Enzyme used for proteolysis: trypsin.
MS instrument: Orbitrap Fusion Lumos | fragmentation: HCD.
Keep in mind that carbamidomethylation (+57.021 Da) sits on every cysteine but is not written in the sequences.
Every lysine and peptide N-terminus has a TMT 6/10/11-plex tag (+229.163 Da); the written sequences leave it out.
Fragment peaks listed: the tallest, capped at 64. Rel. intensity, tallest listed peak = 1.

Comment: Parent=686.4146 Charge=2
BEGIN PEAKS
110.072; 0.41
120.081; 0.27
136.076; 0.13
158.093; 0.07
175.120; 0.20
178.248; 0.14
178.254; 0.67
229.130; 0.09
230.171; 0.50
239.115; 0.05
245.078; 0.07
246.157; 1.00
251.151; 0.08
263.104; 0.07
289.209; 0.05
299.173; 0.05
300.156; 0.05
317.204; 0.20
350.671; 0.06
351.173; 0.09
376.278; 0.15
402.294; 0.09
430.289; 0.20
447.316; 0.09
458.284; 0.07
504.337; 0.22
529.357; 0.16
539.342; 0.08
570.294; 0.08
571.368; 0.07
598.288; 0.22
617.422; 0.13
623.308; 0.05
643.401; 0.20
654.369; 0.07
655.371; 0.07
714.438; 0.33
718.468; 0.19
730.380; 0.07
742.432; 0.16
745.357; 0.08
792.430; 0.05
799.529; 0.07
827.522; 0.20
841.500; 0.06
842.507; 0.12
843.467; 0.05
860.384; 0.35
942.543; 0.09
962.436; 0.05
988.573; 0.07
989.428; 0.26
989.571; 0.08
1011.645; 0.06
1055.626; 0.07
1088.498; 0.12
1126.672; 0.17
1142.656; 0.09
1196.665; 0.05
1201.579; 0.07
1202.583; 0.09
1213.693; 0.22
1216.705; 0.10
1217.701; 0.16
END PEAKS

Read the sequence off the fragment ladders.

Charge 2+ and m/z 686.4146 put the neutral mass of the precursor at 1370.815 Da.

The y ions, taken from the C-terminus, build up from water plus a proton (19.018):
y1 175.120: +156.102 = R
y2 246.157: +71.037 = A
y? 843.467: +597.310 = a gap, left open
y? 942.543: +99.076 = V
y? 1055.626: +113.083 = L/I
What is left from the last y ion to MH+: 316.20 = S with the terminal +229.16

b ladder, read from the N-terminal end, beginning with a proton (1.007):
b1 317.204: +316.197 = S with the terminal +229.16
b2 430.289: +113.085 = L/I
b3 529.357: +99.068 = V
b4 643.401: +114.044 = N
b5 714.438: +71.037 = A
b6 827.522: +113.084 = L/I
b8 1011.645: +184.123 = a gap that could be A + L/I
b9 1126.672: +115.027 = D
MH+ minus water minus the last b ion: 227.14 = a gap that could be A + R, or L/I + N, or Q + V

Partial sequence: SLVNAL<184.123>DAR. Each L may be isoleucine.

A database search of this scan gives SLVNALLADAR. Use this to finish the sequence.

The gap of 184.123 is LA, calculated 184.121.
Calculated mass 1370.808 Da; observed 1370.815 Da.

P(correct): 99%
Identified fragments: 158.093 (y1-NH3+) | 175.120 (y1+) | 229.130 (y2-NH3+) | 230.171 (cleaved tag) | 246.157 (y2+) | 289.209 (a1+) | 299.173 (int. NAL) | 300.156 (int. LAD) | 317.204 (b1+) | 402.294 (a2+) | 430.289 (b2+) | 529.357 (b3+) | 643.401 (b4+) | 714.438 (b5+) | 799.529 (a6+) | 827.522 (b6+) | 843.467 (y8+) | 942.543 (y9+) | 1011.645 (b8+) | 1055.626 (y10+) | 1126.672 (b9+)